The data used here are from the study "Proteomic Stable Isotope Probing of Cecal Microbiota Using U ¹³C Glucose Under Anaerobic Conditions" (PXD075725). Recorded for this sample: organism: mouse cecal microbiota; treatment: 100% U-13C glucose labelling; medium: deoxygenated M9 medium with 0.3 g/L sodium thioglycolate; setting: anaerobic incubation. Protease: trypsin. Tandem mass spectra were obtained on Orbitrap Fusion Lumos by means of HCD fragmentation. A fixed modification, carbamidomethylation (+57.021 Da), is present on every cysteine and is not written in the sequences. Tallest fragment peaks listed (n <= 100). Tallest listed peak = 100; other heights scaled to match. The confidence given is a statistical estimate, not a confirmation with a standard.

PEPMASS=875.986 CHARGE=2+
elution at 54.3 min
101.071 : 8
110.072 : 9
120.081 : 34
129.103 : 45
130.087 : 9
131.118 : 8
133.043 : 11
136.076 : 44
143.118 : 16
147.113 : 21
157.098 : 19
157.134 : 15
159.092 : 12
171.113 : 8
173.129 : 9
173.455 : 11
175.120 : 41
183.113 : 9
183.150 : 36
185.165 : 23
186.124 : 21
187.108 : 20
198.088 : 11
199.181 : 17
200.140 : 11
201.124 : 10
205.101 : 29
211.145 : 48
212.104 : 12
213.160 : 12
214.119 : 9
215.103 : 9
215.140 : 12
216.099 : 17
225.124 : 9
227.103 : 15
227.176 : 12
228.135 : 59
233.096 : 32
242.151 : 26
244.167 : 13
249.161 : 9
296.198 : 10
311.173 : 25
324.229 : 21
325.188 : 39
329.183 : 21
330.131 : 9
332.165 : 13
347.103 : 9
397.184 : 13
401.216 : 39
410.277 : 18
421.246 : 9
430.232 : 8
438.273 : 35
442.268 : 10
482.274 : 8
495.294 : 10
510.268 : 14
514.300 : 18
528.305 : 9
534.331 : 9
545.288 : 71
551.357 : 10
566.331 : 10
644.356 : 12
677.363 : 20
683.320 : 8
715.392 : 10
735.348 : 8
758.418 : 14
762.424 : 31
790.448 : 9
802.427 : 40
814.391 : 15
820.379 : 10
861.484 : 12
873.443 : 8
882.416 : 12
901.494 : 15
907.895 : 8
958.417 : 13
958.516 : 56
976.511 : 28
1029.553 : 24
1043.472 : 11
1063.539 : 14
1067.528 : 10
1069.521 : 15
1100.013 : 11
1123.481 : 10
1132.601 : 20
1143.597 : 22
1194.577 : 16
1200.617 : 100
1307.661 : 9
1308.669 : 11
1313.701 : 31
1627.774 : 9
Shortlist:
1. INPLIGNAGVSAVPMAAR: very strong
Modified residues: none | Calculated mass: 1749.9560 Da | Share of listed intensity explained: 36% | Backbone bonds with an ion: 13 of 17 | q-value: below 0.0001
Identified fragments: 175.120: y1 | 200.140: a2 | 228.135: b2 | 324.229: internal PLI | 325.188: b3 | 410.277: a4 | 421.246: b4-17 | 438.273: b4 | 495.294: internal PLIGN | 534.331: b5-17 | 545.288: y5 | 551.357: b5 | 566.331: internal PLIGNA | 644.356: y6 | 715.392: y7 | 762.424: y16^2 | 802.427: y8 | 901.494: y9 | 958.516: y10 | 1029.553: y11 | 1143.597: y12 | 1200.617: y13 | 1313.701: y14
Apparently also in the isolation window: NTIIIMTSNEGSSIIR, charge 2, m/z 874.96; its peaks: 216.099: b2 | 329.183: b3 | 442.268: b4 | 1063.539: y10 | 1194.577: y11 | 1307.661: y12